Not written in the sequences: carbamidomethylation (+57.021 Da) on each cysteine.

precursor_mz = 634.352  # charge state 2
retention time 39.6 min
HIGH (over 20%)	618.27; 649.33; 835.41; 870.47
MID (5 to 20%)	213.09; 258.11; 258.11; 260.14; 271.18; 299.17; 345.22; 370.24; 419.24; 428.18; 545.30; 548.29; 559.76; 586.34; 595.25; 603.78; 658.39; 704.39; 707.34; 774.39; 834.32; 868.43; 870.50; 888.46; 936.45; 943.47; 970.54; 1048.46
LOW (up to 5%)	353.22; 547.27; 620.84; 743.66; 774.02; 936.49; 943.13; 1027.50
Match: AGGLVPDIAEGLR - high
Formula: C55H94N16O18
Explained intensity: 37%
Cleavages seen: 5 of 12
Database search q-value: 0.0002
Species: Caulobacter vibrioides
Neutral mass: 1266.689 Da
Order taken from the database: A1-L4, P6-D7, A9-E10, G11-R13
What each peak is: 258.11 -> internal AEG; 271.18 -> y2-NH3; 299.17 -> b4; 345.22 -> y3; 545.30 -> y5; 658.39 -> y6; 870.47 -> y8

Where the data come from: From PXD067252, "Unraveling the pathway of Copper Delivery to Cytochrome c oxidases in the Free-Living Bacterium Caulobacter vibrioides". Species sampled: Caulobacter vibrioides NA1000. Conditions of this sample: strain: NA1000; material: whole cells. The protease here was trypsin. Run on timsTOF Pro.